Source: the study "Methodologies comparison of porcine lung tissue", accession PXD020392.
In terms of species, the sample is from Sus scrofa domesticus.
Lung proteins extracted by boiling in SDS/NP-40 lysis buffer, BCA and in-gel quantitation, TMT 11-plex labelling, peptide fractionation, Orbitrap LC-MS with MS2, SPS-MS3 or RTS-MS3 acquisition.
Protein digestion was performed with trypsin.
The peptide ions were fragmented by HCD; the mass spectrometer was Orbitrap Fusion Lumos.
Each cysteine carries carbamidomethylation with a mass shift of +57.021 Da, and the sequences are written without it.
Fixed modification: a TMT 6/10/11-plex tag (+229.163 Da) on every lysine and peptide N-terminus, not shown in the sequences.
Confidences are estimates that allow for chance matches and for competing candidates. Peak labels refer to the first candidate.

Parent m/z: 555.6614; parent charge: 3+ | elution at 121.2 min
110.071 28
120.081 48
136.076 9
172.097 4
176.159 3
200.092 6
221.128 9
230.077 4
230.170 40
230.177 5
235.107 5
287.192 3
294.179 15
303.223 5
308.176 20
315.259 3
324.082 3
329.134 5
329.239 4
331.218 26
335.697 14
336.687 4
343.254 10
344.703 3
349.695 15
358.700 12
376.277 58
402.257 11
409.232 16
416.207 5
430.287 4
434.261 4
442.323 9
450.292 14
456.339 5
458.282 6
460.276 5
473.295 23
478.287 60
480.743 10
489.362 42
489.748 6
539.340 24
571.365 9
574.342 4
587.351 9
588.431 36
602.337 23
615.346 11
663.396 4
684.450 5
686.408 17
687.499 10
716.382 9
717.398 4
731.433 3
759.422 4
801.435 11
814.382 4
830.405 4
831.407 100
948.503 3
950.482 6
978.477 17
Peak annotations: y1 = 376.277; y2 = 489.362; y3 = 588.431; y4 = 687.499; b1 = 331.218; b2 = 402.257; b3 = 473.295; b4 = 602.337; b5 = 716.382; b6 = 831.407; b7 = 978.477; b6-NH3 = 814.382; a1 = 303.223; a4 = 574.342; a7 = 950.482; ND internal = 230.077; imm. F = 120.081; intact tag = 230.170
Proposed peptides:
1) TAAENDFVVLK (confidence 99%)
Modified residues: only the fixed ones; Molecular formula: C70[13C]8H127N15[15N]2O22; Precursor error: +4.4 ppm; Share of listed intensity explained: 52%; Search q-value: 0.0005; Residues whose order the peaks leave open: none
Another precursor seems to contribute: TFHTFDFYK, 3+, precursor 555.30. Ions: b2 = 478.287; y2 = 539.340; b3 = 615.346; y3 = 686.408; y4 = 801.435; y5 = 948.503